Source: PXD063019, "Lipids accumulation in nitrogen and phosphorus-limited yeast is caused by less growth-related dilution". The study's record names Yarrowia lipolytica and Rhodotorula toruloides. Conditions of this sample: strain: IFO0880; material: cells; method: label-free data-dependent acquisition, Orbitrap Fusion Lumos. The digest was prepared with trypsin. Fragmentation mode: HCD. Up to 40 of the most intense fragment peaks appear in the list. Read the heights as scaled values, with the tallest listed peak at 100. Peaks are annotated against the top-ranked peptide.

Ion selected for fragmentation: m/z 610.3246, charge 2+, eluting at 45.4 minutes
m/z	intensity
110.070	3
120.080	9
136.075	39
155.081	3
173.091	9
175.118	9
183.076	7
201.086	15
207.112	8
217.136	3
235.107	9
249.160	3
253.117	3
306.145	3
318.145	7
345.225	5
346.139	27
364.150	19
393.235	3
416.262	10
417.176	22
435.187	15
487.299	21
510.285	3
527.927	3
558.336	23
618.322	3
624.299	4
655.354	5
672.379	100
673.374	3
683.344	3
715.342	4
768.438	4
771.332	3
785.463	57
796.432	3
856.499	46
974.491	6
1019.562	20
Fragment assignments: y1 175.118; y3 345.225; y4 416.262; y5 487.299; y6 558.336; y7 672.379; y8 785.463; y8++ 393.235; y9 856.499; y10 1019.562; y10++ 510.285; b2 201.086; b3 364.150; b4 435.187; y7-NH3 655.354; y8-NH3 768.438; b2-H2O 183.076; b3-H2O 346.139; b4-H2O 417.176; b7-H2O 715.342; a2 173.091; int AY-CO 207.112; int AY 235.107; int AYA 306.145; Imm-Y 136.075
ID: EAYAINAAAAVR 0.99
Modifications: none; Theoretical neutral mass: 1218.6357 Da; Intensity explained: 89%; Backbone bonds with an ion: 9 of 11; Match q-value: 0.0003; Precursor neutral mass: 1218.635 Da; Order taken from the database: E1-A2, A10-V11